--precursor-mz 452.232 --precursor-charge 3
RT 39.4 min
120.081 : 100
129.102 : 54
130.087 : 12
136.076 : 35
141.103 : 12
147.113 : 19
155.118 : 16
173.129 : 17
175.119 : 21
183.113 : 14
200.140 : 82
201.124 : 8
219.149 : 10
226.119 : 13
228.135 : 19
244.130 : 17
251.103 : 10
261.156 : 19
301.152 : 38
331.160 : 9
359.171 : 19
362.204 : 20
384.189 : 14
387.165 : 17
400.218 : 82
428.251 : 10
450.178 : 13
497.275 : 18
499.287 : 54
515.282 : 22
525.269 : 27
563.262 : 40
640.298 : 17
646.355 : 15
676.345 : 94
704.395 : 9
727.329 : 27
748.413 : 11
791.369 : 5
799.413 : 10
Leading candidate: KDAISLSDYTNK
Estimated confidence: 99%
Formula: C58H95N15O22; Theoretical neutral mass: 1353.6776 Da; Bond coverage: 9 of 11; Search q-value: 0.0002; Taxon: Clostridioides difficile; Precursor neutral mass: 1353.674 Da
Peak labels: 129.102 y1-H2O; 136.076 imm(Y); 525.269 y4; 727.329 y6; 515.282 b5; 362.204 y3; 261.156 y2; 147.113 y1; 497.275 b5-H2O; 640.298 y5; 244.130 b2; 226.119 b2-H2O; 130.087 y1-NH3; 428.251 b4

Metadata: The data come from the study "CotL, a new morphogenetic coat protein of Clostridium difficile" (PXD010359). Organism: Clostridioides difficile 630. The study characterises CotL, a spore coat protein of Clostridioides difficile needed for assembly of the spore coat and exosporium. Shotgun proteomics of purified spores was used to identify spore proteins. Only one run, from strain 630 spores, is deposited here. Recorded for this sample: strain: 630; material: spores; extract: total spore proteins, urea 8 M. Digestion enzyme: trypsin. Which instrument and fragmentation? Q Exactive HF and HCD.